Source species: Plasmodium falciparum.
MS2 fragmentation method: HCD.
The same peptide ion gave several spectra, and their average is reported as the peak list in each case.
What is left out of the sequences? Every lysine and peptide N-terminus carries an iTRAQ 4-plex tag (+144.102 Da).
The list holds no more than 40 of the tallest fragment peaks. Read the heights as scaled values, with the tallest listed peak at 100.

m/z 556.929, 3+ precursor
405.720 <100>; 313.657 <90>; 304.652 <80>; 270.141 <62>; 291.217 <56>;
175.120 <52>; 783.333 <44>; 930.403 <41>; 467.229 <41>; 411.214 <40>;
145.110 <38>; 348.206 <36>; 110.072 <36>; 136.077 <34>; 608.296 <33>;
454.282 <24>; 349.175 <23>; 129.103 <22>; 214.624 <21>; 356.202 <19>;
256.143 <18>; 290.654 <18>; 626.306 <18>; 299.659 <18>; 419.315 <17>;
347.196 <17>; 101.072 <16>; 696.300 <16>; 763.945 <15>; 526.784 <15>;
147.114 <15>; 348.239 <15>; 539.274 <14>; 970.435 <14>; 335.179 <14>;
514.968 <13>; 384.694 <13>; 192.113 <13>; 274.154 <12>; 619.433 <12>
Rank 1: EHQSIFSNDYER
Certainty: 99%
Other candidates: none in contention
Interpreted peaks:
101.07: Imm-Q
110.07: Imm-H
136.08: Imm-Y
145.11: cleaved tag
175.12: y1
270.14: b3^2+
274.15: b1
304.65: b4-H2O^2+
313.66: b4^2+
411.21: b2
467.23: y3
539.27: b3
608.30: b4-H2O
626.31: b4
696.30: y5
783.33: y6
930.40: y7